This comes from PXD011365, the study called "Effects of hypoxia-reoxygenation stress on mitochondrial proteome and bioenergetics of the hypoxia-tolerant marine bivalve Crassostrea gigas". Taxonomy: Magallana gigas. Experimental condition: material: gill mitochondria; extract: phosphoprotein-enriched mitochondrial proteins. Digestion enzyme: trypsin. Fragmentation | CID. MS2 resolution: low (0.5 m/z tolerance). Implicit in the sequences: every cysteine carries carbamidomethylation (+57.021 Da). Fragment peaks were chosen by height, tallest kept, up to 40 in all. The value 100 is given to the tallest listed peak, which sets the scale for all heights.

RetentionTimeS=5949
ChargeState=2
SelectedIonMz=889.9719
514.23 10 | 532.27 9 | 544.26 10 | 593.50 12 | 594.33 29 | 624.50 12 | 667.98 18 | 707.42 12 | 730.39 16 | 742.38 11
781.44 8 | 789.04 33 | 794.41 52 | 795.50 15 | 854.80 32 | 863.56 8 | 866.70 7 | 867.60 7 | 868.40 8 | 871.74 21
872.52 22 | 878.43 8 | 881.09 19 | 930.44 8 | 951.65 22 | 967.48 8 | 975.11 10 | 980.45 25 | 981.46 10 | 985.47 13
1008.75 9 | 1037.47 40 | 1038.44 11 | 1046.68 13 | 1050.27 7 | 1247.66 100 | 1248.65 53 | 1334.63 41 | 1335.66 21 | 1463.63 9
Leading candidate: TTLESPLGSVSLSTSATK
Est. probability: 99%
Modified residues: none
Chemical formula: C75H131N19O30
Calculated mass: 1777.9309 Da
Precursor error: -0.9 ppm
Organism: Magallana gigas
Observed mass: 1777.929 Da
What each peak is: y6 (594.33), y7 (707.42), y8 (794.41), y10 (980.45), y11 (1037.47), y13 (1247.66), y13^2 (624.50), y14 (1334.63), y14^2 (667.98), y15 (1463.63), y16^2 (789.04), b5 (532.27), b7 (742.38), b10 (985.47), b5-H2O (514.23), b8-H2O (781.44), b9-H2O (868.40), b10-H2O (967.48), precursor-H2O^2 (881.09), y8 iso1 (795.50), y10 iso1 (981.46), y11 iso1 (1038.44), y13 iso1 (1248.65), y14 iso1 (1335.66)